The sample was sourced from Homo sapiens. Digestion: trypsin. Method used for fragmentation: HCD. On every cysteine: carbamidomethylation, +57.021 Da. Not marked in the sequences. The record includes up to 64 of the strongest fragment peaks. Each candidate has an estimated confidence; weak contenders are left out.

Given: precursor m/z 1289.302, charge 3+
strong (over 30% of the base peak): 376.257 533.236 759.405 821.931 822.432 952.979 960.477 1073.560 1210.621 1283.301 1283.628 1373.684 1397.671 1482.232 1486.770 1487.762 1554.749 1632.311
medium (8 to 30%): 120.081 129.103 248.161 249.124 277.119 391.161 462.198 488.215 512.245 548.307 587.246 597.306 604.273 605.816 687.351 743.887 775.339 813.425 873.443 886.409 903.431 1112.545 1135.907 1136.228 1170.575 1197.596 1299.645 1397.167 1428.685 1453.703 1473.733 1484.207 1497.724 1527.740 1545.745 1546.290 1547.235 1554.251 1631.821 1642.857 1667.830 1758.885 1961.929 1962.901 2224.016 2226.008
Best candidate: FENAAAGNKPEAVEVTFADFDGVLYHISNPNGDKTK
Confidence: almost certain
PTMs: none
Chemical formula: C172H257N45O57
Bond coverage: 22 of 35
Protein match: Actin-related protein 2/3 complex subunit 2 (ARPC2, O15144)
Order not shown by the fragments: F1-E2, G7-N8, P10-V13, T16-D19, F20-D21, G22-V23, P30-N31, G32-D33, T35-K36
Fragment annotation:
248.161,y2
376.257,y3
548.307,y5
759.405,y7
873.443,y8
960.477,y9
1073.560,y10
1210.621,y11
605.816,y11 2+
1373.684,y12
687.351,y12 2+
1486.770,y13
743.887,y13 2+
1642.857,y15
821.931,y15 2+
952.979,y17 2+
1482.232,y27 2+
1546.290,y28 2+
1631.821,y30 2+
277.119,b2
391.161,b3
462.198,b4
533.236,b5
604.273,b6
775.339,b8
903.431,b9
1299.645,b13
1428.685,b14
1527.740,b15
1961.929,b19
2224.016,b21
1397.167,b26 2+
1453.703,b27 2+
1554.251,b29 2+
129.103,y1-H2O
597.306,y11-NH3 2+
813.425,y15-NH3 2+
1473.733,y27-NH3 2+
587.246,b6-NH3
886.409,b9-NH3
1545.745,b29-NH3 2+
249.124,a2
1283.301,p-H2O 3+
1283.628,p-NH3 3+
512.245,internal-PNGDK
120.081,Imm-F
822.432,y15 2+ isotope
1397.671,b26 2+ isotope
1487.762,y13 isotope
1554.749,b29 2+ isotope
1632.311,y30 2+ isotope